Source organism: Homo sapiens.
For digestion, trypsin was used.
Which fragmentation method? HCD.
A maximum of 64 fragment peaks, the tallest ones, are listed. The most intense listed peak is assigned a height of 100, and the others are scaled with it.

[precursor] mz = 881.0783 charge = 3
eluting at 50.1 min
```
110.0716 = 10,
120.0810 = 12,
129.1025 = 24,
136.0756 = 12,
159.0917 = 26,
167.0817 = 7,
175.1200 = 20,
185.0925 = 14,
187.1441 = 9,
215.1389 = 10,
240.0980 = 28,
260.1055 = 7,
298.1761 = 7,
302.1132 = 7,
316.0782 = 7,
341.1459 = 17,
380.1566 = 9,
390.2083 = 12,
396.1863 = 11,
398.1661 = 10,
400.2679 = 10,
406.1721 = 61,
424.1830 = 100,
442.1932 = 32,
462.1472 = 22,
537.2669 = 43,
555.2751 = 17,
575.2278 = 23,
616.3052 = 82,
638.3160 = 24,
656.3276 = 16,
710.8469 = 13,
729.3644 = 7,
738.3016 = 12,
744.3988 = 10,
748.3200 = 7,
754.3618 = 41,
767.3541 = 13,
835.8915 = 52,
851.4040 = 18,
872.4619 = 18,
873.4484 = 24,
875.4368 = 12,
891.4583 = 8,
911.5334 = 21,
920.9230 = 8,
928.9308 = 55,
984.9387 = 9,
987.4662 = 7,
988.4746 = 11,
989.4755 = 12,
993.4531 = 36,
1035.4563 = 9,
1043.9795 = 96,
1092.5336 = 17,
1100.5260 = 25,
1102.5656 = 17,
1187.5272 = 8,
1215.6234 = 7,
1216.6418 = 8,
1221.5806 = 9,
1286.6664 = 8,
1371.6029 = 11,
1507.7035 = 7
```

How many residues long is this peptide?
It has 22 residues.

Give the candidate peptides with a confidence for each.
(-17.03)-QQTTLTEWYSAQENSFKPESQR
Probability: 0.99
Alternative assignments: none found

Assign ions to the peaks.
F immonium 120.08, Y immonium 136.08, W immonium 159.09, y1 175.12, int. TL-CO 187.14, int. TL 215.14, b2 240.10, b3 341.15, y3 390.21, b4-H2O 424.18, b4 442.19, b5-H2O 537.27, b5 555.28, y5 616.31, b6-H2O 638.32, b6 656.33, y12++ 710.85, y6 744.40, y13++ 754.36, b7-H2O 767.35, y14++ 835.89, y7-H2O 873.45, y7 891.46, y15++ 928.93, y16-NH3++ 984.94, y16++ 993.45, y17-NH3++ 1035.46, y17++ 1043.98, y9 1092.53, y18++ 1100.53, y10 1221.58, y13 1507.70

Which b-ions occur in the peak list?
b2, b3, b4, b5 and b6.

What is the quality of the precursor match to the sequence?
m/z (calc) = 881.0770; error = +1.5 ppm.

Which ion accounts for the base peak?
The peak at m/z 424.1830 is assigned to b4-H2O, which represents the first 4 residues (QQTT), charge 1+ after loss of water.